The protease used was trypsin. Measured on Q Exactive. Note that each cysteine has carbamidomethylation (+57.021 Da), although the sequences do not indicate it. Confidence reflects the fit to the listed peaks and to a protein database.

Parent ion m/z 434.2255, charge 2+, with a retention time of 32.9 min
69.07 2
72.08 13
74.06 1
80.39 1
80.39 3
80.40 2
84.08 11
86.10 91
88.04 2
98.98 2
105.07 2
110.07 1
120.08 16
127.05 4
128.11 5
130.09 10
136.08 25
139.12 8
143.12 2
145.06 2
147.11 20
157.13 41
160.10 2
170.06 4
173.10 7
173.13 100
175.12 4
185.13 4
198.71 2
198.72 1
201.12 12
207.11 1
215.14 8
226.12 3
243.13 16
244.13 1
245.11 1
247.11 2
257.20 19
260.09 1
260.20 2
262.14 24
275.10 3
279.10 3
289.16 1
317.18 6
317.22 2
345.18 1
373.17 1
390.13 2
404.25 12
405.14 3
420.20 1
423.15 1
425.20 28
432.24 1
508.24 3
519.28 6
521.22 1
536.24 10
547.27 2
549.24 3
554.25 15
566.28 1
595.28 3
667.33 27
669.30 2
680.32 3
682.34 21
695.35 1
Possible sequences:
1. SIIEYDK, probability 99%
Modified residues: none | Calculated monoisotopic mass: 866.4385 Da | Intensity explained: 63% | Bond coverage: 5 of 6 | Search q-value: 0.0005 | Source protein: ABC transporter ATP-binding protein (FUT82_14270, A0A0B7GV16) | Residues: 235-241 | Order taken from the database: S1-I2
Marked peaks:
84.08	imm K-NH3
86.10	imm L/I
88.04	imm D
130.09	y1-NH3
136.08	imm Y
147.11	y1
173.13	a2
201.12	b2
215.14	int(IE-CO)
243.13	int(IE)
244.13	y2-H2O
245.11	y2-NH3
262.14	y2
279.10	int(YD)
425.20	y3
521.22	int(IEYD)
536.24	y4-H2O
554.25	y4
667.33	y5
Looks chimeric with: AIYDSGIK, charge 2, m/z 433.73; its peaks: b2 185.13, y2 260.20, y3 317.22, y4 404.25, y5 519.28, y6 682.34